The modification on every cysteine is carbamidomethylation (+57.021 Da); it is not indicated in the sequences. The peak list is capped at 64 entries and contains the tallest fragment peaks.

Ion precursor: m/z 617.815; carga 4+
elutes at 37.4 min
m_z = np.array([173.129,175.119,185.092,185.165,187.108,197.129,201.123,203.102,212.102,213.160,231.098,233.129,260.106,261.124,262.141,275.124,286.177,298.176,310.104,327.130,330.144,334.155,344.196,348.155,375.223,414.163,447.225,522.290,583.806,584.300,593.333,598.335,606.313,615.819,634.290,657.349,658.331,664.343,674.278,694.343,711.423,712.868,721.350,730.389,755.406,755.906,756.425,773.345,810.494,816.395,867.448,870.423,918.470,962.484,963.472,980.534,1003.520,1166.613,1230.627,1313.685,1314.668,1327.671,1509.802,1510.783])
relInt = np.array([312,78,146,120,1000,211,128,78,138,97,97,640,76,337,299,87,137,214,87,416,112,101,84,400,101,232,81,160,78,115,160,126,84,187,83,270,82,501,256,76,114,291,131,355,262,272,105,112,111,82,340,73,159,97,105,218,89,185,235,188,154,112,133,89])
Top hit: SVVPYSPNDPVFWLHHAFIDK
Est. probability: 0.99
Modified residues: none
Matched intensity: 50%
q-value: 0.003
Source protein: Tyrosinase copper-binding domain-containing protein (M513_03173, A0A085N949)
Residues: 332-352
Taxon: Trichuris suis
Neutral mass: 2467.231 Da
Peptide ends: one end was not made by the enzyme
Residues the ladder does not order: S1-V2, P4-S6, N8-D9, P10-V11, D20-K21
Ions assigned: b2 at 187.108 | int. PND at 327.130 | int. PYS at 348.155 | b7 at 730.389 | y7 at 867.448 | y2 at 262.141 | y12²⁺ 13C at 755.906 | y10²⁺ at 657.349 | y12²⁺ at 755.406 | int. PYSPND at 674.278 | int. SPND at 414.163 | y8 at 980.534 | y10 at 1313.685 | y9 at 1166.613 | y4 at 522.290 | y5 at 593.333 | y15²⁺ at 918.470 | b3 at 286.177 | y12 at 1509.802 | int. FWLH at 584.300 | int. PYS-H2O at 330.144 | y3 at 375.223 | int. PVF at 344.196 | int. VPYS at 447.225 | y9²⁺ at 583.806

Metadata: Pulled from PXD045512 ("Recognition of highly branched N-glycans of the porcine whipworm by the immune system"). Taxonomy: Trichuris suis. Peptides were produced with trypsin as the protease. Instrument for these spectra: Q Exactive.